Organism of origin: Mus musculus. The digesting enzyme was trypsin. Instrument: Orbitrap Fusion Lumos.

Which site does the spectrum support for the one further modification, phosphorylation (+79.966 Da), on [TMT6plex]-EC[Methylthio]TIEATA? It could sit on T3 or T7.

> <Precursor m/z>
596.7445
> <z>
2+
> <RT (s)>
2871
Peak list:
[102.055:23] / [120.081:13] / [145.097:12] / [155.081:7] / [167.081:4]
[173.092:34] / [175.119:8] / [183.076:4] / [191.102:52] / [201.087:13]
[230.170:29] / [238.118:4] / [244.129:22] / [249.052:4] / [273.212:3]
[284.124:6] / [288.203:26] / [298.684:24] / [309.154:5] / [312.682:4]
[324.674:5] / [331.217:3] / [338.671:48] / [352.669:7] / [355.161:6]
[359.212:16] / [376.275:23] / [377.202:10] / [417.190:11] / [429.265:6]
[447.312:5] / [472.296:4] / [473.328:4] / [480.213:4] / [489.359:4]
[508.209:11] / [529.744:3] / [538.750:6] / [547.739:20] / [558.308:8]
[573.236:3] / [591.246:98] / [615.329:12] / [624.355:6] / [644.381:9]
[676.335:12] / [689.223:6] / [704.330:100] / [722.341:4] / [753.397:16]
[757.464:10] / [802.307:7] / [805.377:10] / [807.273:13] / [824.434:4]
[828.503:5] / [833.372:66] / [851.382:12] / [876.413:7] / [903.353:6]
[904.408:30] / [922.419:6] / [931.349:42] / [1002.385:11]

The assignment to T3 agrees with y2 at 191.102, b5 at 931.349 and b6 at 1002.385, while the assignment to T7 does not. The answer is T3, corresponding to [TMT6plex]-EC[Methylthio]T[Phospho]IEATA.

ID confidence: confident, 99%
Ions assigned: b4-H3PO4 = 704.330 | b3-H3PO4 = 591.246 | b5-H3PO4 = 833.372 | y2 = 191.102 | b5 = 931.349 | y2-H2O = 173.092 | b6-H3PO4 = 904.408 | cleaved tag = 230.170 | E immonium = 102.055 | y3-H2O = 244.129 | b1 = 359.212 | internal EA = 201.087 | b6 = 1002.385 | b2 = 508.209 | b4 = 802.307 | b3 = 689.223 | a5 = 903.353 | a2 = 480.213 | internal EA-H2O = 183.076 | a1 = 331.217